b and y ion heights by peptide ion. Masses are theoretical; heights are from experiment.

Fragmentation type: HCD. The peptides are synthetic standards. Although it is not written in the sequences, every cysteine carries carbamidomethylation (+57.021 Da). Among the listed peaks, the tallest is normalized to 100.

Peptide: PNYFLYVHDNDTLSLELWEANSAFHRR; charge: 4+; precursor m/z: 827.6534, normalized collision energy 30
175.119: 16 = y1
212.103: 100 = b2
375.166: 39 = b3
479.752: 13 = y8 2+
517.758: 2 = b8 2+
522.235: 13 = b4
544.273: 8 = y9 2+
575.272: 2 = b9 2+
635.319: 8 = b5
637.313: 18 = y10 2+
689.807: 5 = b11 2+
693.855: 26 = y11 2+
740.331: 2 = b12 2+
758.376: 26 = y12 2+
773.417: 2 = y6
798.382: 16 = b6
804.388: 61 = y20 3+
814.918: 19 = y13 2+
837.411: 22 = y21 3+
858.434: 42 = y14 2+
891.765: 24 = y22 3+
897.451: 6 = b7
914.976: 24 = y15 2+
929.460: 30 = y23 3+
958.497: 5 = y8
961.452: 2 = b16 2+
965.500: 36 = y16 2+
978.482: 32 = y24 3+
1023.014: 15 = y17 2+
1032.837: 30 = y25 3+
1070.851: 22 = y26 3+
1080.035: 35 = y18 2+
1137.549: 62 = y19 2+
1206.078: 61 = y20 2+
1255.612: 21 = y21 2+
1337.144: 18 = y22 2+
1393.686: 7 = y23 2+

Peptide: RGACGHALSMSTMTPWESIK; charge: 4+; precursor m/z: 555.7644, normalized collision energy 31
147.113: 26 = y1
260.197: 4 = y2
320.143: 28 = b6 2+
347.229: 12 = y3
355.661: 38 = b7 2+
380.205: 46 = y6 2+
412.203: 36 = b8 2+
430.729: 11 = y7 2+
445.198: 3 = b4
455.719: 72 = b9 2+
476.271: 15 = y4
487.885: 7 = b14 3+
502.219: 5 = b5
521.240: 18 = b10 2+
546.773: 9 = y9 2+
564.755: 26 = b11 2+
615.279: 12 = b12 2+
639.278: 10 = b6
662.351: 29 = y5
710.315: 11 = b7
731.323: 4 = b14 2+
759.404: 100 = y6
823.399: 10 = b8
860.451: 22 = y7
991.492: 4 = y8

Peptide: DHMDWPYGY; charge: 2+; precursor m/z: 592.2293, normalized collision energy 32
182.081: 87 = y1
239.103: 74 = y2
253.093: 40 = b2
343.124: 6 = b5 2+
384.134: 26 = b3
391.650: 4 = b6 2+
402.166: 8 = y3
499.161: 74 = b4
685.240: 100 = b5
782.293: 19 = b6
945.356: 9 = b7
1002.377: 7 = b8

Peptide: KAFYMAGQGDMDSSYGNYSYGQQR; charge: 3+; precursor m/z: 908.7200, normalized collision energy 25
175.119: 9 = y1
200.139: 3 = b2
303.178: 17 = y2
326.164: 1 = y5 2+
347.208: 8 = b3
431.236: 8 = y3
451.212: 3 = y7 2+
488.258: 60 = y4
508.233: 3 = y8 2+
510.271: 14 = b4
535.242: 7 = b10 2+
536.744: 1 = y9 2+
600.762: 2 = b11 2+
618.276: 11 = y10 2+
641.312: 20 = b5
651.321: 49 = y5
658.276: 11 = b12 2+
661.792: 3 = y11 2+
701.792: 7 = b13 2+
705.308: 2 = y12 2+
712.349: 23 = b6
738.353: 100 = y6
745.308: 5 = b14 2+
769.370: 6 = b7
855.350: 4 = b16 2+
897.429: 22 = b8
901.416: 43 = y7
912.372: 6 = b17 2+
954.450: 3 = b9
993.904: 14 = b18 2+
1006.906: 2 = y18 2+
1015.459: 21 = y8
1069.477: 19 = b10
1072.481: 77 = y9
1200.518: 8 = b11
1235.544: 20 = y10
1315.545: 11 = b12
1322.576: 11 = y11
1402.577: 6 = b13
1409.608: 6 = y12
1489.609: 14 = b14
1524.635: 5 = y13
1652.672: 4 = b15
1709.693: 3 = b16

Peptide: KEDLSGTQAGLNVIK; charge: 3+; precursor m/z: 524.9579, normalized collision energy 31
147.113: 23 = y1
258.145: 4 = b2
260.197: 15 = y2
287.148: 3 = b5 2+
293.700: 2 = y5 2+
322.211: 2 = y6 2+
357.729: 5 = y7 2+
359.265: 6 = y3
366.182: 13 = b7 2+
373.172: 6 = b3
421.758: 2 = y8 2+
430.211: 4 = b8 2+
465.730: 6 = b9 2+
473.308: 18 = y4
486.256: 18 = b4
494.241: 2 = b10 2+
573.288: 17 = b5
586.392: 14 = y5
630.309: 29 = b6
643.414: 100 = y6
657.338: 5 = b13 2+
714.451: 86 = y7
731.357: 28 = b7
859.416: 20 = b8
930.453: 2 = b9
987.474: 2 = b10

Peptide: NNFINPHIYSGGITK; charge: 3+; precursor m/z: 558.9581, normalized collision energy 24
147.113: 10 = y1
229.093: 38 = b2
248.160: 3 = y2
376.162: 26 = b3
488.267: 48 = y9 2+
536.793: 63 = y10 2+
562.320: 4 = y6
593.814: 72 = y11 2+
650.356: 96 = y12 2+
714.357: 5 = b13 2+
723.891: 100 = y13 2+
725.383: 22 = y7
764.881: 4 = b14 2+
780.912: 15 = y14 2+
838.467: 9 = y8
975.526: 5 = y9
1072.579: 8 = y10

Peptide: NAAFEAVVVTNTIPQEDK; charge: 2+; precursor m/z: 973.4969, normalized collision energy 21
147.113: 1 = y1
186.087: 2 = b2
257.124: 6 = b3
262.140: 4 = y2
391.182: 3 = y3
404.193: 4 = b4
519.241: 1 = y4
533.235: 5 = b5
604.273: 9 = b6
616.294: 100 = y5
703.341: 16 = b7
729.378: 7 = y6
802.409: 16 = b8
830.425: 3 = y7
845.438: 1 = y15 2+
901.478: 10 = b9
944.468: 9 = y8
1002.525: 4 = b10
1045.516: 16 = y9
1116.568: 2 = b11
1144.584: 17 = y10
1217.616: 4 = b12
1243.653: 18 = y11
1330.700: 4 = b13
1342.721: 7 = y12
1413.758: 4 = y13
1542.801: 3 = y14
1555.812: 1 = b15
1684.854: 1 = b16
1689.869: 1 = y15

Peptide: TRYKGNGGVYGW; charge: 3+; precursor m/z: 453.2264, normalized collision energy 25
205.097: 100 = y1
258.156: 9 = b2
262.119: 81 = y2
417.714: 5 = b8 2+
421.219: 6 = b3
425.182: 9 = y3
467.249: 42 = b9 2+
548.780: 34 = b10 2+
577.291: 64 = b11 2+
606.336: 5 = b5
720.379: 5 = b6
777.400: 6 = b7
834.422: 8 = b8
933.490: 12 = b9

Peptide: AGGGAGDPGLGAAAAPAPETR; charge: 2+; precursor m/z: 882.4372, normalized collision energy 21
175.119: 7 = y1
314.146: 11 = b5
486.194: 66 = b7
502.262: 25 = y4
639.844: 55 = y14 2+
670.352: 100 = y6
697.357: 10 = y15 2+
741.389: 40 = y7
753.353: 38 = b10
810.374: 10 = b11
812.426: 17 = y8
818.408: 14 = y19 2+
881.411: 21 = b12
952.448: 16 = b13
954.500: 10 = y10
1011.522: 50 = y11
1023.485: 23 = b14
1094.522: 53 = b15
1262.612: 18 = b17
1278.680: 81 = y14

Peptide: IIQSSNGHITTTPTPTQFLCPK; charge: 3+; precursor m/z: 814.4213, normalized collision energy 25
147.113: 4 = y1
227.175: 63 = b2
244.166: 28 = y2
355.234: 27 = b3
404.196: 24 = y3
419.214: 3 = b8 2+
442.266: 5 = b4
447.231: 2 = y7 2+
495.758: 100 = y8 2+
517.280: 10 = y4
526.280: 4 = b10 2+
529.298: 3 = b5
546.281: 5 = y9 2+
576.804: 3 = b11 2+
594.808: 57 = y10 2+
627.328: 6 = b12 2+
645.332: 14 = y11 2+
664.349: 14 = y5
726.378: 6 = b14 2+
792.407: 12 = y6
837.421: 8 = b8
871.451: 3 = y15 2+
893.455: 10 = y7
950.505: 7 = b9
956.983: 3 = y17 2+
990.508: 77 = y8
1000.499: 5 = y18 2+
1044.015: 16 = y19 2+
1051.553: 6 = b10
1091.555: 19 = y9
1099.549: 34 = b20 2+
1108.044: 15 = y20 2+
1152.601: 7 = b11
1188.608: 49 = y10
1253.648: 24 = b12
1289.656: 5 = y11
1390.703: 5 = y12
1451.749: 8 = b14
1491.751: 5 = y13